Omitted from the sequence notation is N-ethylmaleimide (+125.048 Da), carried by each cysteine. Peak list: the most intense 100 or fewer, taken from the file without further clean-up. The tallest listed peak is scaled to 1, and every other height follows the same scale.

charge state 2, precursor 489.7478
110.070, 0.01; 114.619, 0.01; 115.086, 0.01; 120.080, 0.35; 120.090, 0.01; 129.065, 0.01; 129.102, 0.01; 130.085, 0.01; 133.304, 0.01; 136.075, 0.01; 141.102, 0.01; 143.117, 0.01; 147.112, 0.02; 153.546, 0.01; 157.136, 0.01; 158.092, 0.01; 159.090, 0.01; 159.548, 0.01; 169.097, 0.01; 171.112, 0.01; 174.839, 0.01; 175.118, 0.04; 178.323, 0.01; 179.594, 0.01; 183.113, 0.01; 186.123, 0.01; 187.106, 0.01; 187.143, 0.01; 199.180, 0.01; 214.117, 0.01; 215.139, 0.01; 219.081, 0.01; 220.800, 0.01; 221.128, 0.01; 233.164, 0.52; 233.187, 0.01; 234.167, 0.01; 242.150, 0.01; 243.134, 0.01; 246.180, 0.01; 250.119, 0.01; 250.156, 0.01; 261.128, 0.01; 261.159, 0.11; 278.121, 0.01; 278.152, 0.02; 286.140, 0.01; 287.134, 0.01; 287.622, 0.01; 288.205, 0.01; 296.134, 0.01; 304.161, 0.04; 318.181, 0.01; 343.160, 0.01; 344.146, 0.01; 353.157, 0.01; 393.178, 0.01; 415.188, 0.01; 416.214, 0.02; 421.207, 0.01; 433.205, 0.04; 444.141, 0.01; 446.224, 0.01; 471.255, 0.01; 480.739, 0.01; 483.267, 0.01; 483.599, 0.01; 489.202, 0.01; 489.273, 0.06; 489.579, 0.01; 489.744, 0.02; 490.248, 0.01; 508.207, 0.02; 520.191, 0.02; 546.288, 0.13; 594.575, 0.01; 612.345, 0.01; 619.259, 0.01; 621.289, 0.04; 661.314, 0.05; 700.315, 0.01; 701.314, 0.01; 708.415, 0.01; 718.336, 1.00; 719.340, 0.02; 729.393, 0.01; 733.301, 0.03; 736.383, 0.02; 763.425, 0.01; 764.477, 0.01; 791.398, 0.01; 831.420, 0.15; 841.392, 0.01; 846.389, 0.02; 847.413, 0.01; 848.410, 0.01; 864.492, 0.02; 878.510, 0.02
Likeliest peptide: FLGDLEER
Confidence in the match: 0.99
Lower-ranked matches: none
Elemental formula: C43H67N11O15
Precursor mass error: -0.8 ppm
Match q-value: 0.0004
Stretches of unproven order: none
Peak identities: immonium F 120.080, internal-LG-CO 143.117, y1-NH3 158.092, internal-LG 171.112, y1 175.118, internal-LE-CO 215.139, a2 233.164, a2 isotope 234.167, internal-LE 243.134, b2 261.159, internal-LGD 286.140, y2-NH3 287.134, y2 304.161, b3 318.181, y3-H2O 415.188, y7++ 416.214, b4 433.205, precursor-H2O++ 480.739, precursor++ 489.744, precursor++ isotope 490.248, b5 546.288, y5 661.314, y6-NH3 701.314, y6 718.336, y6 isotope 719.340, y7 831.420

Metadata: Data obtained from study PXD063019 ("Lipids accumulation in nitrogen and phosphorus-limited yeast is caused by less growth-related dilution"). Species listed for the study: Yarrowia lipolytica and Rhodotorula toruloides. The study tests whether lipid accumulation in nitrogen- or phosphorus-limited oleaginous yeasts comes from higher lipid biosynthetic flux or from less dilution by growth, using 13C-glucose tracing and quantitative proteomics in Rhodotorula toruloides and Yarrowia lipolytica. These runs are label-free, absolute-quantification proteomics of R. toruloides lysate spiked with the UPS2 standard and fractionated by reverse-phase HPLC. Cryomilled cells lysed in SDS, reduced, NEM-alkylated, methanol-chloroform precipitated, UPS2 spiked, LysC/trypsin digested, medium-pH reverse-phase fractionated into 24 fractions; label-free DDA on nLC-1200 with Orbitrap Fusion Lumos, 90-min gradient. Recorded for this sample: strain: IFO0880; material: cells; method: label-free data-dependent acquisition, Orbitrap Fusion Lumos. Digestion: trypsin. The data were collected using HCD fragmentation.